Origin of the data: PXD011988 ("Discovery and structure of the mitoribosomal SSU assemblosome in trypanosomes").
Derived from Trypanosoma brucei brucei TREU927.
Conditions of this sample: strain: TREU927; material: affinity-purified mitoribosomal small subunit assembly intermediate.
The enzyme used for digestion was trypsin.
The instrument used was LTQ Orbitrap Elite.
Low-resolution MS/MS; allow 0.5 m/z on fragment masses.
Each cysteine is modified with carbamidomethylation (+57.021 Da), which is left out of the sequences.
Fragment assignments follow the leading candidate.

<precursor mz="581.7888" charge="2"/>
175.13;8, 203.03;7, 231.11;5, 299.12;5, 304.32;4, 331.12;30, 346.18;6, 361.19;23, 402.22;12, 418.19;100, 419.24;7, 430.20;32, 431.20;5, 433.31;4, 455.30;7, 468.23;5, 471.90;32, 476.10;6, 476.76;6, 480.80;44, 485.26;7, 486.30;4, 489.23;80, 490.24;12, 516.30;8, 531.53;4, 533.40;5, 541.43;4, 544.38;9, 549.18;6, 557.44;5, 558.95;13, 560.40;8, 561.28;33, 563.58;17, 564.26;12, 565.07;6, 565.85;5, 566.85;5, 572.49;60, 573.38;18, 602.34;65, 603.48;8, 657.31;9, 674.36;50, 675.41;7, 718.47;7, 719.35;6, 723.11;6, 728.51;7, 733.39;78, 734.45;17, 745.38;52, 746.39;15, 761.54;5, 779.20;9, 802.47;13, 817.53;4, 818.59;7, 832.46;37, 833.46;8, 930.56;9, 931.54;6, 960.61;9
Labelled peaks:
b2: 203.03
y2: 304.32
b3: 331.12
y3: 361.19
a4: 402.22
y4: 418.19
y4+i: 419.24
b4: 430.20
b4+i: 431.20
y9²⁺: 480.80
y5: 489.23
y5+i: 490.24
y10²⁺: 516.30
b5: 561.28
parent-H2O²⁺: 572.49
y6: 602.34
y6+i: 603.48
b6-NH3: 657.31
b6: 674.36
b6+i: 675.41
y7: 733.39
y7+i: 734.45
b7: 745.38
b7+i: 746.39
b8: 802.47
y8: 832.46
y8+i: 833.46
y9: 960.61
Top candidate: MAQVMLAGGER - 0.99
Modifications: none | Elemental formula: C47H83N15O15S2 | Theoretical neutral mass: 1161.5634 Da | Intensity explained: 75% | Bonds covered: 9 of 10 | From protein: Uncharacterized protein (Tb11.02.3180, Q385L8) | Protein positions: 298-308 | Stretches of unproven order: E10-R11